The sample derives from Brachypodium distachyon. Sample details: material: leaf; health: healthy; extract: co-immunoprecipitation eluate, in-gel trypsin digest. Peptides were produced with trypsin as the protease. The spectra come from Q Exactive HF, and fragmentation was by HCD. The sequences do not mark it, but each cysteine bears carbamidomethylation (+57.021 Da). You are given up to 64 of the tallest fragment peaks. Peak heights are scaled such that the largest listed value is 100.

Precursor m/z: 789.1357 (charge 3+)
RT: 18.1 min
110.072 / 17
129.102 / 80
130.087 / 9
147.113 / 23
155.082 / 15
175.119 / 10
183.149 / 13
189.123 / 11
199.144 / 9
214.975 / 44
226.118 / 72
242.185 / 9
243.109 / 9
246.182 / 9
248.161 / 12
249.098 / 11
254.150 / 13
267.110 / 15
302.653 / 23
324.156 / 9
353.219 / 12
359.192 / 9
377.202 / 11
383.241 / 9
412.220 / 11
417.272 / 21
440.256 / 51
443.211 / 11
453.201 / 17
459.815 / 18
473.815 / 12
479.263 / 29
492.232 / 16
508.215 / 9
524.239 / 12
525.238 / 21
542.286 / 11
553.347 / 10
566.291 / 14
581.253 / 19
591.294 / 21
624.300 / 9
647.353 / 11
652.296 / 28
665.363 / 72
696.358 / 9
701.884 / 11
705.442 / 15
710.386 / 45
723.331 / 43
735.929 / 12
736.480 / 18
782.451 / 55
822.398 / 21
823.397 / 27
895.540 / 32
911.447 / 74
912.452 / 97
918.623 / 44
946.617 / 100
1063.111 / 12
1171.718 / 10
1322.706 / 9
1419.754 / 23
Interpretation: LKAGRPIPIPGAGNQITQLGHVK (firm, 99%)
Modifications: none
Molecular formula: C106H181N33O28
Calculated monoisotopic mass: 2364.3754 Da
Precursor mass error: +4.2 ppm
Share of listed intensity explained: 47%
Source protein: NAD-dependent epimerase/dehydratase domain-containing protein (LOC100821428, I1IIN2)
Organism: Brachypodium distachyon
Residues whose order the peaks leave open: L1-K2, A3-I7, G11-A12, G13-Q15, T17-Q18
Assignments:
* 110.072 = Imm-H
* 129.102 = y1-18
* 130.087 = y1-17
* 147.113 = y1
* 226.118 = internal PGA
* 242.185 = b2
* 243.109 = internal AGN
* 246.182 = y2
* 353.219 = b4-17
* 383.241 = y3
* 417.272 = b8^2+
* 440.256 = y4
* 473.815 = b9^2+
* 525.238 = internal PGAGNQ
* 553.347 = y5
* 701.884 = y14-17^2+
* 710.386 = y14^2+
* 735.929 = b15^2+
* 736.480 = b7
* 782.451 = y7
* 895.540 = y8
* 918.623 = a9
* 946.617 = b9
* 1171.718 = b12
* 1322.706 = y13
* 1419.754 = y14